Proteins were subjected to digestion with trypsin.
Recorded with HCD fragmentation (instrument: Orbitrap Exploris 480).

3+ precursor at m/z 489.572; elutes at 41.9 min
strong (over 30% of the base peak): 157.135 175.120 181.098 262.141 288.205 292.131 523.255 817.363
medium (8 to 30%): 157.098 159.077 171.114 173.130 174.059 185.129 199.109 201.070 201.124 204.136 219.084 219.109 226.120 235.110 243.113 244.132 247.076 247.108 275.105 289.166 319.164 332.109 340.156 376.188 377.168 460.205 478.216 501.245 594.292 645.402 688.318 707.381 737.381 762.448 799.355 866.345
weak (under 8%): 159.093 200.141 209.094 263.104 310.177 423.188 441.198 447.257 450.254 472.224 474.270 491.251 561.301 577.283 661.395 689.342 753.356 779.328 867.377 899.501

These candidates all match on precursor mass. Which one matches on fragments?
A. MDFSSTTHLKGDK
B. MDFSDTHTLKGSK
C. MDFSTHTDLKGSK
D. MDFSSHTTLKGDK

Which one? D, MDFSSHTTLKGDK.

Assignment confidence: secure, 99%
Fragment ions: 262.141 y2, 319.164 y3, 594.292 b11-H2O++, 762.448 y7, 247.076 b2, 244.132 y2-H2O, 219.084 a2, 447.257 y4, 450.254 y8++, 661.395 y6, 899.501 y8